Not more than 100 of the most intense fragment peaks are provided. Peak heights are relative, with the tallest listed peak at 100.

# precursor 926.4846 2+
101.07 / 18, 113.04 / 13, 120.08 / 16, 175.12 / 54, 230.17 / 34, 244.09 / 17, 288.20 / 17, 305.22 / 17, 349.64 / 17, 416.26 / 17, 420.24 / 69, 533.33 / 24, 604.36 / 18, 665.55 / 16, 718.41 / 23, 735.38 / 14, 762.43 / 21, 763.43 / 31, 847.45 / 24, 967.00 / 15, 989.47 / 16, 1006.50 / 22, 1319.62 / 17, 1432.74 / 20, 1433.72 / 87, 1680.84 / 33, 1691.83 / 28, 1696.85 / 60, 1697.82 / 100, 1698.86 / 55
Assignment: (tmtpro)-DIANENEAQFQIR
Probability correct: 99%
Calculated mass: 1850.9447 Da | Mass error: +5.4 ppm | Bond coverage: 9 of 12 | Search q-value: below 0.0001 | From protein: AP-1 complex subunit beta-1 (Ap1b1, O35643) | Protein's organism: Mus musculus | Order not fixed by the main ion series: N6-E7, A8-F10
Interpreted peaks:
ion	m/z
Imm-Q	101.07
Imm-F	120.08
y1	175.12
y2	288.20
tag ion	305.22
y3	416.26
b1	420.24
b2	533.33
b3	604.36
b4	718.41
y6	762.43
b5	847.45
y11	1319.62
y12	1432.74

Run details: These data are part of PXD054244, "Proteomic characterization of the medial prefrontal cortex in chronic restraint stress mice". The sample originates from Mus musculus. Sample conditions: material: medial prefrontal cortex. The peptides result from digestion with trypsin. What were the spectra measured on? Orbitrap Fusion Lumos.